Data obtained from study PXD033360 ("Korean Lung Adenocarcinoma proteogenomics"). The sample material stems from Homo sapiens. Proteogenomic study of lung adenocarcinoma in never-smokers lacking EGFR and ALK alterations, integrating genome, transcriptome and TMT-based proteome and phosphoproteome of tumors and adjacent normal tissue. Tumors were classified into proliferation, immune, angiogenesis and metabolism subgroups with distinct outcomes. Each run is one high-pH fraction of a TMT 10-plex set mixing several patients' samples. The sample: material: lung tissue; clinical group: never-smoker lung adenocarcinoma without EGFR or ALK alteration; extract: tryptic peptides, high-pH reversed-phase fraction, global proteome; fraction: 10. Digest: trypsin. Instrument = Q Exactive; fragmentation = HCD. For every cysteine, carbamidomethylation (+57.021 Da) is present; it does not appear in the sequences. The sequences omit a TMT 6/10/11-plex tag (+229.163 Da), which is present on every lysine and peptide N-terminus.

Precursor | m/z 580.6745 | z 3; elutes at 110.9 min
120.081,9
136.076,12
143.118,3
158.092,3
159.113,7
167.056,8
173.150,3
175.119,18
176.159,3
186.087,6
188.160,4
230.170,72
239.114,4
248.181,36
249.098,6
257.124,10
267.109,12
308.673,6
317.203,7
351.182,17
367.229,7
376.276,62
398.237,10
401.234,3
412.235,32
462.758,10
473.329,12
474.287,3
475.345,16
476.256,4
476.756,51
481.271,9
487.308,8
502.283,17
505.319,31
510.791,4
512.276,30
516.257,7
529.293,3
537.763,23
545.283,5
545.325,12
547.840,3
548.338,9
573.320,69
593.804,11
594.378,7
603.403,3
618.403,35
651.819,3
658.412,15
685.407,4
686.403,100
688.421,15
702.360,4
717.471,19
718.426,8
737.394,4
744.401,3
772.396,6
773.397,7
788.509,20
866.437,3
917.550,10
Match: GNTALHEAVIEK
ID confidence: confident, 99%
Next best: n/a
PTMs: only the fixed ones
Chemical formula: C71[13C]8H132N18[15N]2O23
Monoisotopic mass: 1738.9983 Da
Precursor mass error: +1.9 ppm
Matched intensity: 63%
Bonds covered: 10 of 11
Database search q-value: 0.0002
Protein match: Ankyrin repeat domain-containing protein 27 (ANKRD27, Q96NW4)
Residues: 843-854
Measured neutral mass: 1739.002 Da
Stretches of unproven order: G1-N2
Peak assignments: b5 at 686.403, tag ion at 230.170, b4 at 573.320, y1 at 376.276, b7 2+ at 476.756, y3 at 618.403, b6 2+ at 412.235, y2 at 505.319, b8 2+ at 512.276, y5 at 788.509, y4 at 717.471, b3 at 502.283, a5 at 658.412, internal HE at 267.109, a4 at 545.325, y6 at 917.550, y2-H2O at 487.308, internal HE-H2O at 249.098, internal HE-CO at 239.114, b2 at 401.234, a3 at 474.287